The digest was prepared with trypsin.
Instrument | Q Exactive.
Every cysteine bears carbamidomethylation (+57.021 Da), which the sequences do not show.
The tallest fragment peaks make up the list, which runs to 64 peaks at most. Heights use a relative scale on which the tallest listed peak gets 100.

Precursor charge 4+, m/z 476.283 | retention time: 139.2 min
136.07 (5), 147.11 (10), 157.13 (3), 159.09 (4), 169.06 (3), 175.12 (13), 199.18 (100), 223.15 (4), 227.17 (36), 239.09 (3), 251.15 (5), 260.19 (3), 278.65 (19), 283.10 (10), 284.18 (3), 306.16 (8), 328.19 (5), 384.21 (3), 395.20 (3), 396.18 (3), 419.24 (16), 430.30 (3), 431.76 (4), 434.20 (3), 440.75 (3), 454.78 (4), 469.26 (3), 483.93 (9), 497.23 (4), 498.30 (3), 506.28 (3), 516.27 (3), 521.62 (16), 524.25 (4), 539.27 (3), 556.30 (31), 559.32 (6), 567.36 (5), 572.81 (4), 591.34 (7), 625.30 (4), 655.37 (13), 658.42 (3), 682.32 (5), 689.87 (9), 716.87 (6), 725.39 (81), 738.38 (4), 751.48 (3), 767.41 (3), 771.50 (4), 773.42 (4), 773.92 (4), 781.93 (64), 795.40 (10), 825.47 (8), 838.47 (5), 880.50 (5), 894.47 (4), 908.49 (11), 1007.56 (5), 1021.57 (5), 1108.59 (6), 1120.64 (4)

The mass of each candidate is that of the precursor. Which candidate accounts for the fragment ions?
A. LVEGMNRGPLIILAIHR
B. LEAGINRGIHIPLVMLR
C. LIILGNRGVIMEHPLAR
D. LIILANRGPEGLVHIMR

Option D.

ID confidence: confident, 99%
Explained peaks:
199.18	a2
725.39	y13²⁺
781.93	y14²⁺
227.17	b2
556.30	y4
278.65	y4²⁺
419.24	y3
521.62	y14³⁺
655.37	y5
175.12	y1
689.87	y12²⁺
483.93	y13³⁺
306.16	y2
825.47	y7
559.32	y15³⁺
716.87	y13-NH3²⁺
1108.59	y10
328.19	y5²⁺
251.15	internal HI
838.47	y15²⁺
773.92	y14-NH3²⁺ 13C
223.15	internal HI-CO
773.42	y14-NH3²⁺
539.27	y4-NH3